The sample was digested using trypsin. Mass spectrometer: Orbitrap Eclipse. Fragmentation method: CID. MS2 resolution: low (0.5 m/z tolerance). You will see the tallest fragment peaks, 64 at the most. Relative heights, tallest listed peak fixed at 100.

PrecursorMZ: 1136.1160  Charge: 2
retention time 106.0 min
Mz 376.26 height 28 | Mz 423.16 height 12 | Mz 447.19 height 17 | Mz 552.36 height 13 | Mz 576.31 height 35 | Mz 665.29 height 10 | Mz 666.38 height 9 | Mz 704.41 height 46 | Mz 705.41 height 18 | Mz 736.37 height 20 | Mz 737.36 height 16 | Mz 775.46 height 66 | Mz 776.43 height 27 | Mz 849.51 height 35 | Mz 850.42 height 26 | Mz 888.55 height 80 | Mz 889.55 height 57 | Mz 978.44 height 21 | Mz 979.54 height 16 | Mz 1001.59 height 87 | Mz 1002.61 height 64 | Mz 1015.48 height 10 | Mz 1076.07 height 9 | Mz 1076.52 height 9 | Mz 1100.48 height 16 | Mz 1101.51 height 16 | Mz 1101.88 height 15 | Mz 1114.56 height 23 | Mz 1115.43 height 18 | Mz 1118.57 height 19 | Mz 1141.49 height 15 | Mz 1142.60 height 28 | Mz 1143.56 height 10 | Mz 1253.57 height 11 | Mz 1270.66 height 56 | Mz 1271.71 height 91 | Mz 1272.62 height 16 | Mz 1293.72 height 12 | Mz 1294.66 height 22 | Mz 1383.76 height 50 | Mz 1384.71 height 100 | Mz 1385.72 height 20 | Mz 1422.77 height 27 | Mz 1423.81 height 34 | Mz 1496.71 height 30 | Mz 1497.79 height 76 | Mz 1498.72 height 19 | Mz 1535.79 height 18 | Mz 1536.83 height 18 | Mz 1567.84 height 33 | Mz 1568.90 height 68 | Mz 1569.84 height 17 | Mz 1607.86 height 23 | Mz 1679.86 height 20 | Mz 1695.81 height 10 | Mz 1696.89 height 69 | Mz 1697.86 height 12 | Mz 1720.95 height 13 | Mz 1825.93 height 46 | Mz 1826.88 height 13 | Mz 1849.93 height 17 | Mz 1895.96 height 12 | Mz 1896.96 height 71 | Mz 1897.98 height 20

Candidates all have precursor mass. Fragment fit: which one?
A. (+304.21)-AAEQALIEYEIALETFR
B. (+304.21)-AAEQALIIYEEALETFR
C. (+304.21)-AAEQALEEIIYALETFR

Candidate A: (+304.21)-AAEQALIEYEIALETFR. For the b and y ions, the match counts are 23 for A, 19 for B and 16 for C.

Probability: 99%
Fragment matches: {"1001.59": "b7+", "888.55": "b6+", "775.46": "b5+", "1002.61": "b7+ 13C", "889.55": "b6+ 13C", "1270.66": "y10+", "1383.76": "y11+", "704.41": "b4+", "849.51": "y7+", "576.31": "b3+", "1567.84": "y13+", "1496.71": "y12+", "376.26": "b1+", "776.43": "b5+ 13C", "1422.77": "b10+", "978.44": "y8+", "736.37": "y6+", "1536.83": "b11+ 13C", "705.41": "b4+ 13C", "1535.79": "b11+", "447.19": "b2+", "979.54": "y8+ 13C", "1141.49": "y9+", "552.36": "y4+", "1293.72": "b9+", "1895.96": "y16+", "423.16": "y3+", "1253.57": "y10-NH3+", "1695.81": "y14+", "665.29": "y5+"}